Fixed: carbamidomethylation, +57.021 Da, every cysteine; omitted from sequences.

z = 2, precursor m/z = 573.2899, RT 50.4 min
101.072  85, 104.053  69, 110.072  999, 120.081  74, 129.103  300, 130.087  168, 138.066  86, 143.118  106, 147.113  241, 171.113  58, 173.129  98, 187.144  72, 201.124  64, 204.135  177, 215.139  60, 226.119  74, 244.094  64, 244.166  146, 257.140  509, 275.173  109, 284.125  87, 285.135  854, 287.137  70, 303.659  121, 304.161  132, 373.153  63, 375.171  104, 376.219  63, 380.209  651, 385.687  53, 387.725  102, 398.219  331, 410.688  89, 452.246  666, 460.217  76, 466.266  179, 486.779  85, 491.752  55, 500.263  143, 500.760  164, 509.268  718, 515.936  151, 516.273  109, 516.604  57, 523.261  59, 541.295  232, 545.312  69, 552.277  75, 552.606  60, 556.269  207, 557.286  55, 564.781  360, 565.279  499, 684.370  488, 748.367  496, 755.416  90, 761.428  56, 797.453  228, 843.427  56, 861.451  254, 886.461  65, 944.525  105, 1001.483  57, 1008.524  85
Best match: HFIPQM(ox)TAGK
Confidence: near certain
PTMs: oxidation on M6
Chemical formula: C51H80N14O14S
Calculated mass: 1144.5699 Da
Bond coverage: 7 of 9
Fragment ions:
101.072  85 <immonium Q>, 104.053  69 <immonium M>, 110.072  999 <immonium H>, 120.081  74 <immonium F>, 129.103  300 <y1-H2O>, 130.087  168 <y1-NH3>, 138.066  86 <n/a>, 143.118  106 <n/a>, 147.113  241 <y1>, 171.113  58 <n/a>, 173.129  98 <n/a>, 187.144  72 <n/a>, 201.124  64 <n/a>, 204.135  177 <y2>, 215.139  60 <n/a>, 226.119  74 <int PQ>, 244.094  64 <n/a>, 244.166  146 <n/a>, 257.140  509 <a2>, 275.173  109 <y3>, 284.125  87 <n/a>, 285.135  854 <b2>, 287.137  70 <n/a>, 303.659  121 <b5-NH3^2+>, 304.161  132 <n/a>, 373.153  63 <int PQM(ox)>, 375.171  104 <n/a>, 376.219  63 <y4>, 380.209  651 <b3-H2O>, 385.687  53 <b6^2+>, 387.725  102 <n/a>, 398.219  331 <b3>, 410.688  89 <n/a>, 452.246  666 <n/a>, 460.217  76 <n/a>, 466.266  179 <n/a>, 486.779  85 <n/a>, 491.752  55 <n/a>, 500.263  143 <n/a>, 500.760  164 <n/a>, 509.268  718 <n/a>, 515.936  151 <n/a>, 516.273  109 <n/a>, 516.604  57 <n/a>, 523.261  59 <n/a>, 541.295  232 <precursor-CH4SO^2+>, 545.312  69 <n/a>, 552.277  75 <n/a>, 552.606  60 <n/a>, 556.269  207 <n/a>, 557.286  55 <n/a>, 564.781  360 <precursor-NH3^2+>, 565.279  499 <precursor-NH3^2+ isotope>, 684.370  488 <y7-CH4SO>, 748.367  496 <y7>, 755.416  90 <n/a>, 761.428  56 <n/a>, 797.453  228 <y8-CH4SO>, 843.427  56 <n/a>, 861.451  254 <y8>, 886.461  65 <n/a>, 944.525  105 <y9-CH4SO>, 1001.483  57 <n/a>, 1008.524  85 <y9>

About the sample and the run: The material is from Homo sapiens. Sample conditions: method: Q Exactive, LC-MS/MS. The proteins were cleaved with trypsin. Fragmentation by HCD.